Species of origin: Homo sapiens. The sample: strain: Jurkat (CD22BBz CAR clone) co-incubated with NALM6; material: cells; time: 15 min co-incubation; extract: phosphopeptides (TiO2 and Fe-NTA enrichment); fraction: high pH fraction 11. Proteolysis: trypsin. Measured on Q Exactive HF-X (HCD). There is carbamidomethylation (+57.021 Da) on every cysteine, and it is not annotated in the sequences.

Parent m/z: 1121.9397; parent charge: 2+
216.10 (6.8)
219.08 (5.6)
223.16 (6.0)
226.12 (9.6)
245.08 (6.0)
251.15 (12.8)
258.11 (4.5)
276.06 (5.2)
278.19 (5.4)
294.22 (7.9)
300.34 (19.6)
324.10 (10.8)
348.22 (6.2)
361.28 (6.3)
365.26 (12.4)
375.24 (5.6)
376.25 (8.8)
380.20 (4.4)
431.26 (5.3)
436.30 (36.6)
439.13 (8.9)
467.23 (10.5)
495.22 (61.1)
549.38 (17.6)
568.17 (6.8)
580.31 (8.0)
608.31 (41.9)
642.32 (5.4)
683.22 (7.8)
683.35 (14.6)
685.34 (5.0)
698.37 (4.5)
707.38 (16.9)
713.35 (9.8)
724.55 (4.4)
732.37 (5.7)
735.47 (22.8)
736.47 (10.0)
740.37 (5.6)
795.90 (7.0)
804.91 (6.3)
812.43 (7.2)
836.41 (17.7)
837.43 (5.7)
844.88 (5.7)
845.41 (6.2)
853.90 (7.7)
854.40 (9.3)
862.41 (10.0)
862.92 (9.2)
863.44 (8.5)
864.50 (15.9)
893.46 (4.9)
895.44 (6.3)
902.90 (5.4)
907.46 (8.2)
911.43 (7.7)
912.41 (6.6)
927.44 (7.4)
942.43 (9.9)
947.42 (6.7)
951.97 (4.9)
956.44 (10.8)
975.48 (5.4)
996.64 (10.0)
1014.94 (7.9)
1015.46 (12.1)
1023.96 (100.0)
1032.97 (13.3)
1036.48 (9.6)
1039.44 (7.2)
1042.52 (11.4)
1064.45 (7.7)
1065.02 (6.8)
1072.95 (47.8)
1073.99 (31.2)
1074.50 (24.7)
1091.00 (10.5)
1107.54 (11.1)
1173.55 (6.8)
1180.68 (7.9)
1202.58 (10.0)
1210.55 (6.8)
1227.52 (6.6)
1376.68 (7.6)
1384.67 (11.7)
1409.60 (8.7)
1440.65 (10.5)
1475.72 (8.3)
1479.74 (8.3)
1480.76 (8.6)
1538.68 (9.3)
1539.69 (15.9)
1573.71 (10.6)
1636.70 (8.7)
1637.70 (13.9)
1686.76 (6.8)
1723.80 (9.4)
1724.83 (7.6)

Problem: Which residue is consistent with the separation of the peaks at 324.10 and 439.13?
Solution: The match is aspartate (D): gap 115.03, residue mass 115.03.

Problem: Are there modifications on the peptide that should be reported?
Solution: Yes, the peptide carries phosphorylation on S6, phosphorylation on S8, a SILAC label on K10 and a heavy SILAC label on R17.

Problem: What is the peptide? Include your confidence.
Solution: YCDEDS(+79.97)DS(+79.97)DK(+4.03)EWIAALR(+6.02) (99%)

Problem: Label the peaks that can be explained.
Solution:
y(2)	294.22
b(2)	324.10
y(3)	365.26
y(4)	436.30
b(3)	439.13
y(5)	549.38
b(4)	568.17
y(6)	735.47
y(14)-H3PO4^2	853.90
y(14)-H3PO4^2 iso1	854.40
y(7)	864.50
y(8)	996.64
precursor-H3PO4^2	1072.95
y(10)-H3PO4	1180.68

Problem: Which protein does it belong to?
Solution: E3 ubiquitin-protein ligase Praja-1 (PJA1, Q8NG27), residues 360 to 376.